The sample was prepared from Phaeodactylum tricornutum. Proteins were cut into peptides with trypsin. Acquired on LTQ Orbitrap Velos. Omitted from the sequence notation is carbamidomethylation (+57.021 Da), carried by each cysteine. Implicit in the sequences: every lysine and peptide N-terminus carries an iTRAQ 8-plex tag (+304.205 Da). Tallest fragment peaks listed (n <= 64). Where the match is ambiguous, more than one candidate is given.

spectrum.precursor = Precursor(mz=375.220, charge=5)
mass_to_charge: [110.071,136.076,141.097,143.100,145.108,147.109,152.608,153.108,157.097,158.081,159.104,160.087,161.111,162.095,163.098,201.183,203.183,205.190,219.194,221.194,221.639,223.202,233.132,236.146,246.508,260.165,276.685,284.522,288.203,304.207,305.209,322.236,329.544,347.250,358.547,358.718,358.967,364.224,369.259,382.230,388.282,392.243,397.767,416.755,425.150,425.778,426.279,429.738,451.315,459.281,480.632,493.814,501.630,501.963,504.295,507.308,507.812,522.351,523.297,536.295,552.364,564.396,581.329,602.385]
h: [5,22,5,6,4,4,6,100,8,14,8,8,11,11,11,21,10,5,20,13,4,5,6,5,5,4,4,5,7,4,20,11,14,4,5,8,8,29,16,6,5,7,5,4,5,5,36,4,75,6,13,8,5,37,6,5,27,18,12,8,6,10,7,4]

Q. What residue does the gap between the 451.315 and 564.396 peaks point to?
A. The distance between the peaks is 113.081, which fits the residue mass of leucine or isoleucine (L/I), 113.084.

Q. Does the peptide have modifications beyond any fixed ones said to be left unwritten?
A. Yes. Mods: oxidation on M5 and oxidation on M6.

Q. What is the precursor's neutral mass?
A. Using (m/z − 1.00728) × 5, the mass is 1871.064 Da.

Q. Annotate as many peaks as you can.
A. 136.076 -> imm Y, 305.209 -> whole tag, 369.259 -> b1(2+), 397.767 -> b2(2+), 425.150 -> int. GGYM(+15.99), 426.279 -> b3(2+), 429.738 -> y4(2+), 451.315 -> y1, 507.812 -> b4(2+), 564.396 -> y2, 581.329 -> b5(2+)

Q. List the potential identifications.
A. KGGYM(+15.99)M(+15.99)IK
Match confidence: 99%

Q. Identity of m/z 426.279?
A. What appears at m/z 426.279 is b3(2+), namely the first 3 residues (KGG), charge 2+.

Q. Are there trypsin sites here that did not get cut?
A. It contains 1, located after K1.